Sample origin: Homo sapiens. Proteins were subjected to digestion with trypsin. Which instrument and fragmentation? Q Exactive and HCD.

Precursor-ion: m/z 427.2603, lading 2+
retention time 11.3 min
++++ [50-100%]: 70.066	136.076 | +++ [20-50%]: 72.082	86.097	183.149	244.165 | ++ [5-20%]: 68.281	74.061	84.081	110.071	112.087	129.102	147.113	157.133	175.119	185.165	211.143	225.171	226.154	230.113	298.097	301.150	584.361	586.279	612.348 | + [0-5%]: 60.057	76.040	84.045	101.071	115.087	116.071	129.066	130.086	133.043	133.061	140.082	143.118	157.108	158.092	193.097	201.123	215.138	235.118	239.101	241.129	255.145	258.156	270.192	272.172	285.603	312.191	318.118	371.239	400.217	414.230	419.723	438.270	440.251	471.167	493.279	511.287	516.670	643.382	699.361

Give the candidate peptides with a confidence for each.
PLTQAVPK (secure, 98%)

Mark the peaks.
70.07  imm(P)
72.08  imm(V)
74.06  imm(T)
84.05  imm(Q-NH3)
84.08  imm(K-NH3)
86.10  imm(L/I)
101.07  imm(Q)
129.10  y1-H2O
130.09  y1-NH3
147.11  y1
183.15  a2
211.14  b2
215.14  internal-LT
226.15  y2-H2O
230.11  internal-TQ
244.17  y2
301.15  internal-TQA
312.19  b3
400.22  internal-TQAV
440.25  b4
493.28  b5-H2O
511.29  b5
643.38  y6

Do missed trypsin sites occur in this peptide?
No missed cleavages.

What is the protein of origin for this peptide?
Complement component C7 (C7, P10643), residues 694 to 701.

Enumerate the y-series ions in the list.
y1, y2 and y6.

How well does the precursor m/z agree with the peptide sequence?
The calculated m/z equals 427.2607; accordingly, the error equals -1.0 ppm.